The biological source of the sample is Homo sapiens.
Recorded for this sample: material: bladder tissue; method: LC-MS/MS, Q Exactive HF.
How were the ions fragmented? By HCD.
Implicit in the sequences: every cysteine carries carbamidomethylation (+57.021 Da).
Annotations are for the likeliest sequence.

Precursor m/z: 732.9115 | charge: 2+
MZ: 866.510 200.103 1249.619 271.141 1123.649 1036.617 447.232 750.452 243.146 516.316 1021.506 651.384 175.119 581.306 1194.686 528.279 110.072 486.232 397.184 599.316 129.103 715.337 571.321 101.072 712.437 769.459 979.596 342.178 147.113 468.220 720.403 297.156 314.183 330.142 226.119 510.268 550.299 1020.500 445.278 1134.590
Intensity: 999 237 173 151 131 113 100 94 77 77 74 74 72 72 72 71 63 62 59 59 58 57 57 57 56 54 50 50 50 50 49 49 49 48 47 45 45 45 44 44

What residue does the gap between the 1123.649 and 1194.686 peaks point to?
A difference of 71.037 is observed; it matches alanine (A), residue mass 71.037.

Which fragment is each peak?
y1 (147.113), y4 (445.278), y5 (516.316), y7 (712.437), y8 (769.459), y9 (866.510), y10 (979.596), y11 (1036.617), y12 (1123.649), y13 (1194.686), b3 (200.103), b4 (271.141), b5 (342.178), b7 (486.232), b8 (599.316), y1-H2O (129.103), b7-H2O (468.220), b8-H2O (581.306), a4 (243.146), a5 (314.183), a8 (571.321), int. PGPVAQ (550.299), imm(Q) (101.072)

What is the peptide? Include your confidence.
AAGAASGLPGPVAQGLK (99%)